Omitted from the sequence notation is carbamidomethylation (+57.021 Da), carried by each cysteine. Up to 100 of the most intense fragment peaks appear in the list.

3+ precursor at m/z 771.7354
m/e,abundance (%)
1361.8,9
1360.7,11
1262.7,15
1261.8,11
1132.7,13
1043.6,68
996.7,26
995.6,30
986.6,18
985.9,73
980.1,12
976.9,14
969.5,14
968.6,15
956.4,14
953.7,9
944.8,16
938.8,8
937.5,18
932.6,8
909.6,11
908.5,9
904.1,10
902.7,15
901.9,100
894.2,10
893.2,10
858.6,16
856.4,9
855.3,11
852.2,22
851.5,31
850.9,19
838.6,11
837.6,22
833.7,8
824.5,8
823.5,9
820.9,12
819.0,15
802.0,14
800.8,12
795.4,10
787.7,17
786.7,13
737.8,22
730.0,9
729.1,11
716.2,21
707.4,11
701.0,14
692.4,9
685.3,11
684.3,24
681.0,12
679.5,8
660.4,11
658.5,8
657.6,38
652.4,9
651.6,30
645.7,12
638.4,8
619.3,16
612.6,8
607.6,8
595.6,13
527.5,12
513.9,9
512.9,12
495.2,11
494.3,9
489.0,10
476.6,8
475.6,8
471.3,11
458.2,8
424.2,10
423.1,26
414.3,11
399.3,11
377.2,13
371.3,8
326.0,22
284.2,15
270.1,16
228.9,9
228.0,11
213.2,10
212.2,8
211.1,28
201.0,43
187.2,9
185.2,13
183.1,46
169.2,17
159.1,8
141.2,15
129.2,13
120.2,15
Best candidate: EVDPATGAVLVEHSASARPIFF, probability 99%
Chemical formula: C105H161N27O32
Matched intensity: 32%
Cleavages seen: 11 of 21
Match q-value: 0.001
Source protein: SpoVR family protein (BK022_07625, A0A1S1P955)
Protein positions: 502-523
Observed mass: 2312.184 Da
Fragment assignments:
ion	m/z
immonium F	120.2
a2	201.0
b2-H2O	211.1
b4-H2O	423.1
b4-H2O iso1	424.2
y19+++	657.6
y5	679.5
y12++	681.0
y13++	737.8
y7	837.6
y7 iso1	838.6
y17++	901.9
y8	908.5
b19++	944.8
b10	953.7
y19++	985.9
y9	995.6
y10	1132.7
y11	1261.8
y12	1360.7
y12 iso1	1361.8

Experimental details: The specimen is from Methylorubrum extorquens PA1. Conditions of this sample: strain: PA1; material: bacterial cells. The sample was digested using trypsin. MS/MS on Orbitrap Fusion, fragmentation by HCD. Fragment tolerance: 0.5 m/z.